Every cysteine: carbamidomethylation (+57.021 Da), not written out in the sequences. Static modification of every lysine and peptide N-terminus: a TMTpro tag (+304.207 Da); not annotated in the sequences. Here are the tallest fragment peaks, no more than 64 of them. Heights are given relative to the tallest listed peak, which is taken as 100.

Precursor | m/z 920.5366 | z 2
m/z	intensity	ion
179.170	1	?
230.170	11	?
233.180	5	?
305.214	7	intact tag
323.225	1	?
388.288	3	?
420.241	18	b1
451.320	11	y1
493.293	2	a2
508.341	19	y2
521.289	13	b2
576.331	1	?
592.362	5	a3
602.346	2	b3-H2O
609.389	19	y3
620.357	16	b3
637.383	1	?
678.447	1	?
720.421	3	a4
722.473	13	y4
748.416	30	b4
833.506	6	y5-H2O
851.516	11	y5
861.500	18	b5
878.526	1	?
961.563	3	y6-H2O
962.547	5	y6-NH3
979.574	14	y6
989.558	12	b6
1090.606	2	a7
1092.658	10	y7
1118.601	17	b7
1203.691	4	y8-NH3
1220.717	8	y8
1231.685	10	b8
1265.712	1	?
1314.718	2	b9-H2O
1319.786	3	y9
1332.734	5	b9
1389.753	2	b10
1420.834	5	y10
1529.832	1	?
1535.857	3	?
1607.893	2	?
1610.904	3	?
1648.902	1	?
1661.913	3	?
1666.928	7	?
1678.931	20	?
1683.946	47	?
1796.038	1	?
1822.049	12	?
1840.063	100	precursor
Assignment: DTVQIQELTGK (prob. 0.99)
Bonds covered: 10 of 10 | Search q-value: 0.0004 | Taxon: Python bivittatus | Order not fixed by the main ion series: none

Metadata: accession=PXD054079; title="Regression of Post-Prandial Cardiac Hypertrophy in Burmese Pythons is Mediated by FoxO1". Origin (species): Python bivittatus. Recorded for this sample: material: heart ventricle tissue; mixed: pooled feeding timepoints (TMT multiplex). The digest was prepared with trypsin. MS instrument: Q Exactive HF-X. Multiply charged fragments may be listed at their singly charged m/z, since the data were charge-deconvoluted.